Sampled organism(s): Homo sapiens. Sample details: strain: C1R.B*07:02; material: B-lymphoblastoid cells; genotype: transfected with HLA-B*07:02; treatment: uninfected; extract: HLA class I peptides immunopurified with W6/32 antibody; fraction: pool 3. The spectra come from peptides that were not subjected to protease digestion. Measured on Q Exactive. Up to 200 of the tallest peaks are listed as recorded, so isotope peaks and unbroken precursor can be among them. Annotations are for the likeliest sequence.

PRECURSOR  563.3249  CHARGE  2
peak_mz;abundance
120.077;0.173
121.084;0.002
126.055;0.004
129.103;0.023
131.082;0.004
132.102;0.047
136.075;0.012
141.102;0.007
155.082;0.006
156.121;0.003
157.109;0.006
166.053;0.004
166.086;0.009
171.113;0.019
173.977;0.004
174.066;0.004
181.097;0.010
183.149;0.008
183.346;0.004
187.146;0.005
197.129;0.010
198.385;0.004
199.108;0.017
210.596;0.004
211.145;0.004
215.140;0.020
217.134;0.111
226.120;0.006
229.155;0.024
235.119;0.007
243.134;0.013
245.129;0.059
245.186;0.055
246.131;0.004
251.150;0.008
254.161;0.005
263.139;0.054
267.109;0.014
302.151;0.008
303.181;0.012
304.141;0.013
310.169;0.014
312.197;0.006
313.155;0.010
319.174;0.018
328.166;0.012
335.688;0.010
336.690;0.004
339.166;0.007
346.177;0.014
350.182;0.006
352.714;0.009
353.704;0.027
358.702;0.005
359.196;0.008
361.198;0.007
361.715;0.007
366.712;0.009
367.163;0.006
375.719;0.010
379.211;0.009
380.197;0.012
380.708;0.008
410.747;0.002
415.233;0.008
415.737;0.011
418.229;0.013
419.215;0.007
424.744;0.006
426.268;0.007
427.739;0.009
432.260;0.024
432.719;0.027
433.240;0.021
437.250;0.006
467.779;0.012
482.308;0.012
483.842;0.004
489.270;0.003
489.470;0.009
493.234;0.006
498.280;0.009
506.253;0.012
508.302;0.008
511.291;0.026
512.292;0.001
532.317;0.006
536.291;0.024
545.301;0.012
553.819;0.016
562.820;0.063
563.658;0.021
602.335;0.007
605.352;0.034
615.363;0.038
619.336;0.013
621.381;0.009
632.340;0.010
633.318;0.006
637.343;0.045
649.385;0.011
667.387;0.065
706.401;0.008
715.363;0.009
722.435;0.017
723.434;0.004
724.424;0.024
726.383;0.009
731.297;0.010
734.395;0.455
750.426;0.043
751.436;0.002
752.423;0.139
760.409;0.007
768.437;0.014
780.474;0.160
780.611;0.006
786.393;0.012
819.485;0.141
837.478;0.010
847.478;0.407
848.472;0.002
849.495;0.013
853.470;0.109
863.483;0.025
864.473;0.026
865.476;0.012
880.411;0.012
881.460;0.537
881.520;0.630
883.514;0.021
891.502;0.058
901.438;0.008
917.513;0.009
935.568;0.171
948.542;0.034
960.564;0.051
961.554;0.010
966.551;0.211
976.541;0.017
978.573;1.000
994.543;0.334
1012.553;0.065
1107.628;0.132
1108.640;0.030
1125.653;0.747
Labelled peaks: 132.102 y1 +L | 245.186 y2 +I | 511.291 y4 +HE | 667.387 y5 +R | 780.474 y6 +L | 881.520 y7 +T | 978.573 y8 +P | 245.129 b2 +FP | 346.177 b3 +T | 615.363 b5 +LR | 752.423 b6 +H | 881.460 b7 +E | 994.543 b8 +I | 649.385 y5-H2O | 432.260 y7-H2O²⁺ | 960.564 y8-H2O | 961.554 y8-NH3 | 328.166 b3-H2O | 432.719 b7-NH3²⁺ | 976.541 b8-H2O | 489.270 b8-NH3²⁺ | 217.134 a2 | 724.424 a6 | 853.470 a7 | 966.551 a8 | 171.113 int PT-CO | 181.097 int PT-H2O | 187.146 int TL-CO | 197.129 int TL-H2O | 199.108 int PT | 215.140 int TL | 243.134 int EI | 267.109 int HE | 508.302 int TLRH | 536.291 int LRHE | 605.352 int PTLRH | 734.395 int PTLRHE | 246.131 b2 M+1 | 512.292 y4 M+1
Best candidate: FPTLRHEIL
Estimated confidence: 99%
Also possible: -
Mods: none | Mass error: +0.9 ppm | Explained intensity: 59% | Backbone bonds with an ion: 8 of 8 | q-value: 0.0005 | Precursor neutral mass: 1124.635 Da | Residues whose order the peaks leave open: none